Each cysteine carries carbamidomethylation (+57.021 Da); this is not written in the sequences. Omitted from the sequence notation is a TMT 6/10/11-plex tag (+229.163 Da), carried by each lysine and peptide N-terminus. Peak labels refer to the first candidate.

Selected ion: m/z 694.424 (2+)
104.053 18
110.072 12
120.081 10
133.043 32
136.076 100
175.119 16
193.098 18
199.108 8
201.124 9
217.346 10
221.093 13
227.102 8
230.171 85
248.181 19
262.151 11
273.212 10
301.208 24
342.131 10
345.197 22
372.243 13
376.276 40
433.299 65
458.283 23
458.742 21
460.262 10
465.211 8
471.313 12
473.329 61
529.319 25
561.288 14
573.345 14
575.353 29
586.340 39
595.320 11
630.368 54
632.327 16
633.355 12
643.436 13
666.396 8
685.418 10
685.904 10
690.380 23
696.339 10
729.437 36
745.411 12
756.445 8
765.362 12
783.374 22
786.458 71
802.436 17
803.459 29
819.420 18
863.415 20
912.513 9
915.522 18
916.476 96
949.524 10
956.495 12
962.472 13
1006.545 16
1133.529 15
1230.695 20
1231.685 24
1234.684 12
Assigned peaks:
- 376.276: y1
- 473.329: y2
- 643.436: y4
- 301.208: b1
- 561.288: b3
- 632.327: b4
- 745.411: b5
- 802.436: b6
- 915.522: b7
- 273.212: a1
- 685.418: p-18^2
- 685.904: p-17^2
- 104.053: imm M
- 230.171: whole tag
Leading candidate: AMEAIGLPK
Match confidence: 0.99
Mods: only the fixed ones
Calculated mass: 1386.8311 Da
Share of listed intensity explained: 24%
Bond coverage: 7 of 8
Residues whose order the peaks leave open: M2-E3
Probable co-eluting peptide: ETLGVGYGCPEDSLISR (3+), giving y1 175.119, y2 262.151, b2 460.262, b3 573.345, y5 575.353, b4 630.368, y6 690.380, b5 729.437, b6 786.458, y7 819.420, y8 916.476, b7 949.524, b8 1006.545, y10 1133.529

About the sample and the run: Sample origin: Rattus norvegicus. Conditions of this sample: material: adenohypophysis; multiplexed conditions: negative control and GnRH (gonadorelin) treated. Digestion protease: trypsin. MS2 spectra: HCD, acquired on Q Exactive HF.